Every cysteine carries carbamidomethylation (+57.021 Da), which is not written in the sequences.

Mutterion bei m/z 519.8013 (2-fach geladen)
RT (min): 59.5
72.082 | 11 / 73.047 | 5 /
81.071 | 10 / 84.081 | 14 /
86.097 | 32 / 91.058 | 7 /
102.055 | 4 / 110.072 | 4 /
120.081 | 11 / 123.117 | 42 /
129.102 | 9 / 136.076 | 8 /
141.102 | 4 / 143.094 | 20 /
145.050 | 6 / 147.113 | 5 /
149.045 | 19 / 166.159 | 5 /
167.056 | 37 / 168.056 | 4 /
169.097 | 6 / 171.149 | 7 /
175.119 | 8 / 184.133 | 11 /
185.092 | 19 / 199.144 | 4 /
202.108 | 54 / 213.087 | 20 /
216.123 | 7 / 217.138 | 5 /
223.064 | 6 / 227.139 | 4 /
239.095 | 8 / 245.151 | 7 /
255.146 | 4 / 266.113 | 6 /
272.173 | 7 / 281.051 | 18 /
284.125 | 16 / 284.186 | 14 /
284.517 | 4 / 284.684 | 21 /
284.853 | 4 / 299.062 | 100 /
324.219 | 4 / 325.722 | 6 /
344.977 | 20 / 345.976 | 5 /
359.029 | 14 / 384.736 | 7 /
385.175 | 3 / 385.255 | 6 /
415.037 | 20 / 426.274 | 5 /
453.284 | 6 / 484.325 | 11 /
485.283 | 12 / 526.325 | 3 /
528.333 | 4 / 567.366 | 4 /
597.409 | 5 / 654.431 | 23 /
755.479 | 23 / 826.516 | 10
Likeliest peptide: DPATGLVLPR, 99%
Formula: C46H79N13O14
Matched intensity: 26%
From protein: Similar to Chalcone Isomerase (CHI, D7G2G9)
Residues: 35-44
Protein's organism: Ectocarpus siliculosus
Precursor neutral mass: 1037.588 Da
Fragment annotation: 86.097 -> Imm-L/I; 755.479 -> y7; 654.431 -> y6; 213.087 -> b2; 185.092 -> a2; 284.125 -> b3; 72.082 -> Imm-V; 484.325 -> y4; 826.516 -> y8; 175.119 -> y1; 272.173 -> y2; 385.255 -> y3; 266.113 -> b3-H2O; 453.284 -> y9-H2O++; 597.409 -> y5; 255.146 -> y2-NH3; 385.175 -> b4

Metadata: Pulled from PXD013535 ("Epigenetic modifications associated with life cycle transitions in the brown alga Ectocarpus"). This sample is of Ectocarpus siliculosus origin. Experimental condition: strain: Ec32; material: histones from isolated nuclei; extract: acid-extracted histones, SDS-PAGE gel band, protease digest. The enzyme used for digestion was trypsin. MS instrument: Q Exactive HF-X | fragmentation: HCD.